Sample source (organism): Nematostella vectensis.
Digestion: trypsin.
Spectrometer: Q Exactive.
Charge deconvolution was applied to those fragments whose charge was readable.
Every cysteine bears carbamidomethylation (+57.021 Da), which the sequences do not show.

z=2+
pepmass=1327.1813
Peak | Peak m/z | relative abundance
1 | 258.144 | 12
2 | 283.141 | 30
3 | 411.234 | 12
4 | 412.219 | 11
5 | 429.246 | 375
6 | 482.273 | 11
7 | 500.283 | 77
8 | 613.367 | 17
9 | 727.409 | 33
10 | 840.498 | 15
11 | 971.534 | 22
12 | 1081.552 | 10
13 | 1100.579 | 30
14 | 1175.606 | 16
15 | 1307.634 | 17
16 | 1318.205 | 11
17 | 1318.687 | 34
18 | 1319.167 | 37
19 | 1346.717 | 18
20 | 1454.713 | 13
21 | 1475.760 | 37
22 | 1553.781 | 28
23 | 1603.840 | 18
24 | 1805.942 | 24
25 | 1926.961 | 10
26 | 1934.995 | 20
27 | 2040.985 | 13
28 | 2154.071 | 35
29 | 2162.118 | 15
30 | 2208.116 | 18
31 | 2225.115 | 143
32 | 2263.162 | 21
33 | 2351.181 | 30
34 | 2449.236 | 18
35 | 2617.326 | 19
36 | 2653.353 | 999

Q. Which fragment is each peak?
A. 429.246 y4, 500.283 y5, 613.367 y6, 727.409 y7, 840.498 y8, 971.534 y9, 1100.579 y10, 1346.717 y12, 1475.760 y13, 1603.840 y14, 1805.942 y16, 1934.995 y17, 2162.118 y20, 1081.552 y20(2+), 2263.162 y21, 1175.606 y22(2+), 2449.236 y23, 1307.634 b13, 1454.713 b14, 1553.781 b15, 1926.961 b18, 2040.985 b19, 2154.071 b20, 2225.115 b21, 258.144 y2-NH3, 411.234 y4-H2O, 412.219 y4-NH3, 2208.116 b21-NH3, 1318.687 p-NH3(2+), 2653.353 p, 283.141 int. PGQ

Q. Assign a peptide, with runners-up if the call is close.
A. GFVSTGGLETTKEFVEMLNLAPGQK (0.99)